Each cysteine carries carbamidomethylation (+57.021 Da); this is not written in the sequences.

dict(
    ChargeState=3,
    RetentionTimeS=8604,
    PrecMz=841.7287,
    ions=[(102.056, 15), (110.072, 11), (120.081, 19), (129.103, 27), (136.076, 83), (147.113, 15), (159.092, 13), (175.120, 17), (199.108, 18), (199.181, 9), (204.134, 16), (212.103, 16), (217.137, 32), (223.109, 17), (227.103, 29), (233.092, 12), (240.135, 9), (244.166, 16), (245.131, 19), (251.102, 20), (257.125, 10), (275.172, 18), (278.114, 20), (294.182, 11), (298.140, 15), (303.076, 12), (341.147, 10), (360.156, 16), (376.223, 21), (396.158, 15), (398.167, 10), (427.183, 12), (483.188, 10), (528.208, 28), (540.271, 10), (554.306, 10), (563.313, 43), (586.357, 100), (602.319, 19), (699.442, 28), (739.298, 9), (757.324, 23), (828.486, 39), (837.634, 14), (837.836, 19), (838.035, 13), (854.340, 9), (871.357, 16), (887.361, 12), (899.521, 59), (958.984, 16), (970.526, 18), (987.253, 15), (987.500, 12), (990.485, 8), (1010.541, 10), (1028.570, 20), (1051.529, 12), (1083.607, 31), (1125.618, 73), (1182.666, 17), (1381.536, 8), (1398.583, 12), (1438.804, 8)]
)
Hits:
#1 YSYNPFDGPNENPEAELPLTAGK 99%
Elemental formula: C113H163N27O39
Calculated monoisotopic mass: 2522.1601 Da
Explained intensity: 67%
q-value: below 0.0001
Precursor neutral mass: 2522.164 Da
Fragment assignments: 586.357 (y6); 136.076 (Imm-Y); 1125.618 (y11); 899.521 (y9); 563.313 (y11^2); 828.486 (y8); 227.103 (int(PE)); 699.442 (y7); 528.208 (b4); 129.103 (y1-H2O); 376.223 (y4); 1028.570 (y10); 278.114 (int(YN)); 251.102 (b2); 245.131 (int(PF)); 120.081 (Imm-F); 275.172 (y3); 199.108 (int(PE-CO)); 223.109 (a2); 204.134 (y2); 212.103 (int(NP)); 360.156 (int(PFD)); 102.056 (Imm-E); 298.140 (int(PEA)); 147.113 (y1); 396.158 (b3-H2O); 887.361 (b7); 427.183 (int(PEAE)); 233.092 (b2-H2O); 540.271 (int(PEAEL)); 341.147 (int(PNE)); 554.306 (y11-H2O^2); 398.167 (int(GPNE)); 1381.536 (b12-NH3)

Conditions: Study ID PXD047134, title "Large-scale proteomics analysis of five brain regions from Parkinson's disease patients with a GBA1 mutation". The origin of the sample is Homo sapiens. Sample conditions: material: brain tissue; clinical group: idiopathic Parkinson's disease. Protease used: trypsin. Acquired on Q Exactive HF with HCD.